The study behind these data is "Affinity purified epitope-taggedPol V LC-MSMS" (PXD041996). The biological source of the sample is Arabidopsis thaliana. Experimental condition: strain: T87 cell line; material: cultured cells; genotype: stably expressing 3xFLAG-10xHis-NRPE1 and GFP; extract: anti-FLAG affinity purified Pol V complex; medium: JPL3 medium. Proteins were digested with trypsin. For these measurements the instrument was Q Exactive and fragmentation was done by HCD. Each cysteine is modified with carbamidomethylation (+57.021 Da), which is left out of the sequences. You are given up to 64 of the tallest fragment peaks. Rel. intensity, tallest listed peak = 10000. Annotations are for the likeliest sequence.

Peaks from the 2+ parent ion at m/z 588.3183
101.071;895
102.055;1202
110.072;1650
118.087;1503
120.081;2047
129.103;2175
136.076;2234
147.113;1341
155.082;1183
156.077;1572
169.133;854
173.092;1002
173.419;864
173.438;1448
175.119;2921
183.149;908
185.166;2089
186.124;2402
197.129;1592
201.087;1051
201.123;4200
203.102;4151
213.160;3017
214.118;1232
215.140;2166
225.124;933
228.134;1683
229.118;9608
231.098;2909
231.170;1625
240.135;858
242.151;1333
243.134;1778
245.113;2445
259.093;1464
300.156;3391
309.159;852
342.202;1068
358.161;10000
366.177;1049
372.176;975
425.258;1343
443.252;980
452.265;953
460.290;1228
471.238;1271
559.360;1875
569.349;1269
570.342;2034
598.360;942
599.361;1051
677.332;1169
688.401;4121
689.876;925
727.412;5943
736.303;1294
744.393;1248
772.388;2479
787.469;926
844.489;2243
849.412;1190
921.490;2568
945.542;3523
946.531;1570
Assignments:
* 175.119 = y1 +R
* 460.290 = y4 +LTA
* 559.360 = y5 +V
* 688.401 = y6 +E
* 787.469 = y7 +V
* 844.489 = y8 +G
* 945.542 = y9 +T
* 231.098 = b2 +TE
* 203.102 = a2
* 102.055 = imm(E)
Best candidate: TETGVEVLTAR - 0.99
Modified residues: none
Chemical formula: C49H86N14O19
Error: +2.3 ppm
Matched intensity: 19%